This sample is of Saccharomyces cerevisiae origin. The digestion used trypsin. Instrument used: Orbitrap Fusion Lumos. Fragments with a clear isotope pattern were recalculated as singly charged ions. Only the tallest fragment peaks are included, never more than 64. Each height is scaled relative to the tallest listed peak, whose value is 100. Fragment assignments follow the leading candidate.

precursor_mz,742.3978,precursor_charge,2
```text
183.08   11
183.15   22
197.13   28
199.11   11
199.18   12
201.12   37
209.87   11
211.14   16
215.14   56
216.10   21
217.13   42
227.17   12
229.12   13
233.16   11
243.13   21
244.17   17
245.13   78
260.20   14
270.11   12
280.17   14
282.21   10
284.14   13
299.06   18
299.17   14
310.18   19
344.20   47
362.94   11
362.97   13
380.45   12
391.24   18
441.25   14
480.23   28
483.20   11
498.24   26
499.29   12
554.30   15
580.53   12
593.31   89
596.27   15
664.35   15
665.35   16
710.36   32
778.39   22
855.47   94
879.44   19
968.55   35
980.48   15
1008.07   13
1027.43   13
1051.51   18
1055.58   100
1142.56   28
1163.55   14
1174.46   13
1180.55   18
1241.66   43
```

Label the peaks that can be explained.
260.20 (y2 +IK); 391.24 (y3 +M); 554.30 (y4 +Y); 855.47 (y7 +IST); 968.55 (y8 +L); 1055.58 (y9 +S); 1241.66 (y10 +W); 243.13 (b2 +EL); 498.24 (b4-H2O); 215.14 (a2); 483.20 (int(STYM))

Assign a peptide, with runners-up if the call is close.
ELWSLISTYMIK [secure]